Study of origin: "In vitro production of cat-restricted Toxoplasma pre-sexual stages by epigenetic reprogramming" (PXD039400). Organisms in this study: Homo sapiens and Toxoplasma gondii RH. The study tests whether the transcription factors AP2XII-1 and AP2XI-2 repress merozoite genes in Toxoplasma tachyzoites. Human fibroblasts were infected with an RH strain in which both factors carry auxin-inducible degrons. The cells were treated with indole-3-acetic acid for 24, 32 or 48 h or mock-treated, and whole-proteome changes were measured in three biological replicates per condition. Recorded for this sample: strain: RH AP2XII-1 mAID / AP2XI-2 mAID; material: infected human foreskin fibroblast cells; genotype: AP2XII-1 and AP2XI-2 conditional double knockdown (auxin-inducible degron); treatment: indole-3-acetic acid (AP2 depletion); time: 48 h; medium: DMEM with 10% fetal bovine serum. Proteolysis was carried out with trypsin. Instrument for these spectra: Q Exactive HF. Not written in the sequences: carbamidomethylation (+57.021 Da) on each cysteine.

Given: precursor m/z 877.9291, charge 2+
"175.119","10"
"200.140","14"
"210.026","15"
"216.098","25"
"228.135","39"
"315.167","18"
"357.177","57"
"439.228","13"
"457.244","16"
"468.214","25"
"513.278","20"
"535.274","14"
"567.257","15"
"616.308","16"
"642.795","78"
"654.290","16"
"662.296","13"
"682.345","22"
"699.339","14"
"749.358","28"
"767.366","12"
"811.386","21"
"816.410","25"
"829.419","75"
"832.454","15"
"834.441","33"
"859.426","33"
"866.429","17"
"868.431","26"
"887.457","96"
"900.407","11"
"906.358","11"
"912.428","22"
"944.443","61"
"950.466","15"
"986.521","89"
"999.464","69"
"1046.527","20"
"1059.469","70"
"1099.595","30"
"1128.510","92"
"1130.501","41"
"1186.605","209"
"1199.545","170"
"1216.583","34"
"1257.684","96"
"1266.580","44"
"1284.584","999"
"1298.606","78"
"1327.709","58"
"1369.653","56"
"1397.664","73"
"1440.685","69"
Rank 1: SQVAAVAESTEFTEASK
How sure: 0.99
Modifications: none
Backbone bonds with an ion: 11 of 16
Protein match: Putative rRNA methyltransferase (BN1205_040200, B9QL21)
Residues: 882-898
Protein's organism: Toxoplasma gondii
Measured neutral mass: 1753.844 Da
Order not fixed by the main ion series: S1-Q2, T13-K17
Fragment ions:
"175.119","10" (n/a)
"200.140","14" (n/a)
"210.026","15" (n/a)
"216.098","25" (b2)
"228.135","39" (n/a)
"315.167","18" (b3)
"357.177","57" (n/a)
"439.228","13" (b5-18)
"457.244","16" (b5)
"468.214","25" (n/a)
"513.278","20" (n/a)
"535.274","14" (y5)
"567.257","15" (n/a)
"616.308","16" (n/a)
"642.795","78" (n/a)
"654.290","16" (n/a)
"662.296","13" (n/a)
"682.345","22" (y6)
"699.339","14" (n/a)
"749.358","28" (n/a)
"767.366","12" (n/a)
"811.386","21" (y7)
"816.410","25" (n/a)
"829.419","75" (n/a)
"832.454","15" (n/a)
"834.441","33" (n/a)
"859.426","33" (n/a)
"866.429","17" (n/a)
"868.431","26" (n/a)
"887.457","96" (n/a)
"900.407","11" (n/a)
"906.358","11" (n/a)
"912.428","22" (y8)
"944.443","61" (n/a)
"950.466","15" (n/a)
"986.521","89" (n/a)
"999.464","69" (y9)
"1046.527","20" (n/a)
"1059.469","70" (n/a)
"1099.595","30" (n/a)
"1128.510","92" (y10)
"1130.501","41" (n/a)
"1186.605","209" (n/a)
"1199.545","170" (y11)
"1216.583","34" (n/a)
"1257.684","96" (n/a)
"1266.580","44" (n/a)
"1284.584","999" (n/a)
"1298.606","78" (y12)
"1327.709","58" (n/a)
"1369.653","56" (y13)
"1397.664","73" (n/a)
"1440.685","69" (y14)
Probable second peptide in the scan: ATADHASLVASLSPQER (2+, m/z 876.95): y1 175.119, b6 567.257, y5 616.308, b7 654.290, b8 767.366, y8 887.457, y12 1257.684